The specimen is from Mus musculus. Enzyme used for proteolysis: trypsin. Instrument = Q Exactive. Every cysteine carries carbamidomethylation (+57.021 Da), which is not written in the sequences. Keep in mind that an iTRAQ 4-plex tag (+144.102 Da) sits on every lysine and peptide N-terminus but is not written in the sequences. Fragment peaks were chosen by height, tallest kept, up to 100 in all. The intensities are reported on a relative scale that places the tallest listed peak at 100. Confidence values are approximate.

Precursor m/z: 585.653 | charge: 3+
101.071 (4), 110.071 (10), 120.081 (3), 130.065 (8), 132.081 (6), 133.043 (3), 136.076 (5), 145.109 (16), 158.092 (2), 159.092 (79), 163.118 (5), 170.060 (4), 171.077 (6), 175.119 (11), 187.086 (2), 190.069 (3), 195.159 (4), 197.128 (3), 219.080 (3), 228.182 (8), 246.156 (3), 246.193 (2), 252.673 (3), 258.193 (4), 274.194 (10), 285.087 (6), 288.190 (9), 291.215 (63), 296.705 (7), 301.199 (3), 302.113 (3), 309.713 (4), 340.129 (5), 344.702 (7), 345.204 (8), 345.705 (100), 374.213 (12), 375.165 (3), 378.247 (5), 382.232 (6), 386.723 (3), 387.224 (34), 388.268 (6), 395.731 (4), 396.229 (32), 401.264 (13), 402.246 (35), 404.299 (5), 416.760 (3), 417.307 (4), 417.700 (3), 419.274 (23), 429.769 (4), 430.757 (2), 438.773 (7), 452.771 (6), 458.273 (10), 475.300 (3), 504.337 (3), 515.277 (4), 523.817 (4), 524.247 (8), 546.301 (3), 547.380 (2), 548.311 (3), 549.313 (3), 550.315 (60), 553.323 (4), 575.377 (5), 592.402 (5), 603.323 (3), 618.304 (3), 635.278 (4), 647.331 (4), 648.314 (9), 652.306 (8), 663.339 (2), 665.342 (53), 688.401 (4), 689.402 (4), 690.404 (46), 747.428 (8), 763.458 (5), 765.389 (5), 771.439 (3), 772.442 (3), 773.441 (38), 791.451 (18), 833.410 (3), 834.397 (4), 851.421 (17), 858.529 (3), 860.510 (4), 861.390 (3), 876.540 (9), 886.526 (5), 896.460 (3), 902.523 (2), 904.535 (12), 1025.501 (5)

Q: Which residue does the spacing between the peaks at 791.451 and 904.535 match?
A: The distance between the peaks is 113.084, which fits the residue mass of leucine or isoleucine (L/I), 113.084.

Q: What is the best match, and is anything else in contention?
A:
1. KSADTLWN[+0.9840]MQK: firm, 99%

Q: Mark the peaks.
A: y1 = 291.22 | y2 = 419.27 | y3 = 550.32 | y4 = 665.34 | y5 = 851.42 | b1 = 417.31 | b2 = 504.34 | b2^2 = 252.67 | b3 = 575.38 | b3^2 = 288.19 | b4 = 690.40 | b4^2 = 345.71 | b5 = 791.45 | b5^2 = 396.23 | b6 = 904.54 | b6^2 = 452.77 | b8^2 = 603.32 | y2-H2O = 401.26 | y2-NH3 = 402.25 | y4-H2O = 647.33 | y4-NH3 = 648.31 | y5-NH3 = 834.40 | y5-NH3^2 = 417.70 | b5-H2O = 773.44 | b5-H2O^2 = 387.22 | b6-H2O = 886.53 | a3 = 547.38 | a5 = 763.46 | a6 = 876.54 | int(WN[+0.9840]) = 302.11 | imm Q = 101.07 | imm W = 159.09 | cleaved tag = 145.11

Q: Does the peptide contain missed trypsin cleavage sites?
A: The chain stayed uncut after K1, which makes 1.

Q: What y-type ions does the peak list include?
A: y1, y2, y3, y4 and y5.

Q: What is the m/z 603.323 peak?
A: The peak at m/z 603.323 comes from b8^2, that is, the first 8 residues (KSADTLWN), charge 2+.

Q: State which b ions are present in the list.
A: b1, b2, b3, b4, b5, b6 and b8.